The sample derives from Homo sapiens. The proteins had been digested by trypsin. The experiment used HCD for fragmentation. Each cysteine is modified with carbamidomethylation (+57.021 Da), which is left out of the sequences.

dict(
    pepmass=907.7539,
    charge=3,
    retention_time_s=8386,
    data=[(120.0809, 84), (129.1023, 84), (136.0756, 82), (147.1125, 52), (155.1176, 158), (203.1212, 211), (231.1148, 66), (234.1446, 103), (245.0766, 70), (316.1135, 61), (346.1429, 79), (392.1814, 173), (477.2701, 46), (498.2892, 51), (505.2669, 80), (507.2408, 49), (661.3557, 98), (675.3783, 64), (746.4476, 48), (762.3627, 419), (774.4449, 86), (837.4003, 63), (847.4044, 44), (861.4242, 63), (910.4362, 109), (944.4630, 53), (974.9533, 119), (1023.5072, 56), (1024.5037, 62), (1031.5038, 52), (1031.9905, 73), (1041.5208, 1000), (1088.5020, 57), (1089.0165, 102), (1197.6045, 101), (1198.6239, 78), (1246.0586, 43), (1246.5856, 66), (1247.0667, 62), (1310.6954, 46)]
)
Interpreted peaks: 147.1125 (y1 +K), 234.1446 (y2 +S), 507.2408 (y5 +GTD), 762.3627 (y8 +PSA), 861.4242 (y9 +V), 910.4362 (y17++), 974.9533 (y18++ +E), 1031.5038 (y19++ +L), 1088.5020 (y20++ +N), 1246.0586 (y23++ +DEA), 231.1148 (b2 +VM), 346.1429 (b3 +D), 129.1023 (y1-H2O), 203.1212 (a2), 316.1135 (int DEA), 120.0809 (F immonium)
Interpretation: VMDEANLEFLNNGEHFVPSAGTDSK
Estimated probability: 0.90
Modified residues: none | Formula: C117H177N31O42S | Error: +0.4 ppm | Explained intensity: 37% | Bond coverage: 11 of 24 | Source protein: Solute carrier organic anion transporter family member 1B3 (SLCO1B3, Q9NPD5) | Organism: Homo sapiens | Observed mass: 2720.240 Da | Order not shown by the fragments: V1-M2, E4-A5, F9-F16, P18-A20, G21-D23